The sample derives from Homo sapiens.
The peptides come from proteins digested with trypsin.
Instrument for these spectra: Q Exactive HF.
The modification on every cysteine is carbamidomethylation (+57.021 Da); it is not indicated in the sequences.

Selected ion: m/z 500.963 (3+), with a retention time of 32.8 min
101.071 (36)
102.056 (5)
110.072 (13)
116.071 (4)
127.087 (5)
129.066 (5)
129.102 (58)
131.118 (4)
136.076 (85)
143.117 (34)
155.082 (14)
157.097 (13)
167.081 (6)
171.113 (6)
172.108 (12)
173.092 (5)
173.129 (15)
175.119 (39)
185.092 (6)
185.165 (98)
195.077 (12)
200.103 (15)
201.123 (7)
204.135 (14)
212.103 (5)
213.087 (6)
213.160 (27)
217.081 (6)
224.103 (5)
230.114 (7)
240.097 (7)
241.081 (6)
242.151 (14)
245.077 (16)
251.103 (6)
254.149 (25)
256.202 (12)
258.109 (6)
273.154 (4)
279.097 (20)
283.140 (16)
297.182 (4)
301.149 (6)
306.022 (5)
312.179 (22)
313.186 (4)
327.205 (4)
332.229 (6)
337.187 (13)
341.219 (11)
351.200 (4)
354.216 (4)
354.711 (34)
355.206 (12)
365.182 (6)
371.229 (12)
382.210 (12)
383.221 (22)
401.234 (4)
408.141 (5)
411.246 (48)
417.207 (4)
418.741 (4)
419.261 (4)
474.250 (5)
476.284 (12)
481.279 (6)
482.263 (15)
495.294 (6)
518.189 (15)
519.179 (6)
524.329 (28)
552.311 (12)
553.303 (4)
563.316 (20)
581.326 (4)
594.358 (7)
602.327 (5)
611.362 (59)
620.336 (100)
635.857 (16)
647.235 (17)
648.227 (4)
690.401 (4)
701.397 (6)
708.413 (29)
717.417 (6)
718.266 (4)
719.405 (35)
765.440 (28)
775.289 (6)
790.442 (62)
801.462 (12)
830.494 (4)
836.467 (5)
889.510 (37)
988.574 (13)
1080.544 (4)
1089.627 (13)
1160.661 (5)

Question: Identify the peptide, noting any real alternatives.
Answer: VLQATVVAVGSGSKGK
Confidence: secure, 99%
Other possibilities: -

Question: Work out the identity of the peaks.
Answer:
  620.34 y7
  185.17 a2
  790.44 y9
  129.10 y1-H2O
  889.51 y10
  101.07 imm Q
  719.41 y8
  213.16 b2
  563.32 y6
  635.86 y14-H2O++
  283.14 int QAT-H2O
  204.14 y2
  1089.63 y12
  988.57 y11
  476.28 y5
  371.23 int ATVV
  341.22 b3
  594.36 b6-H2O
  332.23 y3
  301.15 int QAT
  602.33 y7-H2O
  1160.66 y13
  273.15 y6-H2O++
  351.20 y8-H2O++
  313.19 int LQA
  327.21 int VAVG
  419.26 y4
Apparently also in the isolation window: QEYDEAGPSIVHR, charge 3, m/z 500.91; its peaks: y1 175.12, b2 258.11, y2 312.18, y3 411.25, y4 524.33, y5 611.36, y6 708.41, y7 765.44, y10 1080.54